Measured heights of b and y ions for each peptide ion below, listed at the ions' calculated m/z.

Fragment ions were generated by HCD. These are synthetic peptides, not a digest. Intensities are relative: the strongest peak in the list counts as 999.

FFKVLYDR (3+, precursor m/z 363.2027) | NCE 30
175.1190 579 <y1>
290.1459 290 <y2>
295.1441 40 <b2>
397.2320 110 <y6 2+>
423.2391 40 <b3>
453.2092 679 <y3>
470.7662 30 <y7 2+>
522.3075 140 <b4>
566.2933 699 <y4>
665.3617 999 <y5>
793.4567 60 <y6>

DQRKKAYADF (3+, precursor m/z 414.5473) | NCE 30
166.0863 999 <y1>
244.0928 30 <b2>
281.1132 150 <y2>
328.6956 50 <b5 2+>
364.2141 120 <b6 2+>
400.1939 30 <b3>
421.7240 60 <y7 2+>
445.7458 190 <b7 2+>
481.2643 789 <b8 2+>
528.2889 40 <b4>
538.7778 959 <b9 2+>
656.3839 70 <b5>
727.4210 70 <b6>
842.4407 40 <y7>
890.4843 10 <b7>

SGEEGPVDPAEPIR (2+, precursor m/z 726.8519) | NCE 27
145.0608 70 <b2>
175.1190 40 <y1>
274.1034 200 <b3>
385.2558 330 <y3>
403.1460 110 <b4>
460.1674 110 <b5>
497.2718 200 <y9 2+>
514.2984 60 <y4>
525.7825 110 <y10 2+>
557.2202 20 <b6>
585.3355 20 <y5>
590.3038 50 <y11 2+>
654.8251 20 <y12 2+>
656.2886 80 <b7>
682.3882 999 <y6>
771.3156 120 <b8>
797.4152 390 <y7>
896.4836 60 <y8>
939.4054 20 <b10>
993.5364 529 <y9>
1050.5579 480 <y10>
1068.4480 70 <b11>
1179.6005 90 <y11>

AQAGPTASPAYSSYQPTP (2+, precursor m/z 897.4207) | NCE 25
116.0706 230 <y1>
136.0737 110 <imm Y>
200.1030 70 <b2>
217.1183 60 <y2>
271.1401 40 <b3>
314.1711 999 <y3>
328.1616 40 <b4>
442.2296 100 <y4>
526.2620 50 <b6>
597.2991 220 <b7>
684.3311 260 <b8>
779.3570 70 <y7>
852.4210 80 <b10>
1015.4843 190 <b11>
1102.5164 60 <b12>
1110.5103 170 <y10>
1189.5483 80 <b13>
1197.5422 70 <y11>
1352.6117 120 <b14>
1369.6271 30 <y13>
1480.6703 400 <b15>

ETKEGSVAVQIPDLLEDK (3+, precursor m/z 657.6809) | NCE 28
147.1128 40 <y1>
262.1397 40 <y2>
391.1823 50 <y3>
401.7007 70 <b8 2+>
415.2187 240 <y7 2+>
451.2349 60 <b9 2+>
471.7608 40 <y8 2+>
504.2664 40 <y4>
515.2642 70 <b10 2+>
571.8062 20 <b11 2+>
617.3505 80 <y5>
731.3570 50 <b7>
732.3774 60 <y6>
802.3941 170 <b8>
829.4302 999 <y7>
901.4625 90 <b9>
942.5142 190 <y8>
1029.5211 140 <b10>
1070.5729 90 <y9>
1142.6052 30 <b11>
1169.6412 20 <y10>

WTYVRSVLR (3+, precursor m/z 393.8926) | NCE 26
175.1190 60 <y1>
288.2030 20 <y2>
315.7059 30 <y5 2+>
365.2401 100 <y6 2+>
446.7718 350 <y7 2+>
474.3035 40 <y4>
497.2956 999 <y8 2+>

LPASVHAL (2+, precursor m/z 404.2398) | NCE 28
132.1019 10 <y1>
203.1390 50 <y2>
211.1441 40 <b2>
303.1739 40 <b6 2+>
338.6925 60 <b7 2+>
340.1979 100 <y3>
347.6978 999 <y7 2+>
439.2664 10 <y4>
526.2984 70 <y5>
597.3355 150 <y6>
694.3882 120 <y7>

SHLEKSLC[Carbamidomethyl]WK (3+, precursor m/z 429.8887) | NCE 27
147.1128 120 <y1>
225.0982 999 <b2>
247.1150 10 <y3 2+>
298.1635 70 <b5 2+>
303.6570 40 <y4 2+>
333.1921 170 <y2>
338.1823 310 <b3>
341.6796 90 <b6 2+>
347.1731 50 <y5 2+>
398.2216 40 <b7 2+>
411.2206 200 <y6 2+>
467.2249 290 <b4>
475.7419 100 <y7 2+>
478.2369 40 <b8 2+>
493.2228 509 <y3>
532.2839 689 <y8 2+>
571.2766 30 <b9 2+>
595.3198 80 <b5>
600.8134 90 <y9 2+>
606.3068 230 <y4>
682.3519 20 <b6>
693.3389 350 <y5>
821.4338 110 <y6>
950.4764 40 <y7>
955.4666 20 <b8>

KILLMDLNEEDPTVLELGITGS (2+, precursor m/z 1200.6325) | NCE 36
106.0499 50 <y1>
163.0713 60 <y2>
242.1863 130 <b2>
264.1190 819 <y3>
355.2704 310 <b3>
377.2031 130 <y4>
434.2245 150 <y5>
468.3544 410 <b4>
547.3086 290 <y6>
599.3949 480 <b5>
657.8341 260 <b11 2+>
676.3512 100 <y7>
706.3605 130 <b12 2+>
714.4219 460 <b6>
756.8843 440 <b13 2+>
789.4352 120 <y8>
806.4186 470 <b14 2+>
827.5059 390 <b7>
862.9606 280 <b15 2+>
927.4819 200 <b16 2+>
941.5488 200 <b8>
984.0239 30 <b17 2+>
1012.5347 60 <b18 2+>
1070.5914 230 <b9>
1086.6041 50 <y11>
1199.6340 360 <b10>
1314.6610 999 <b11>
1512.7615 70 <b13>
1611.8298 50 <b14>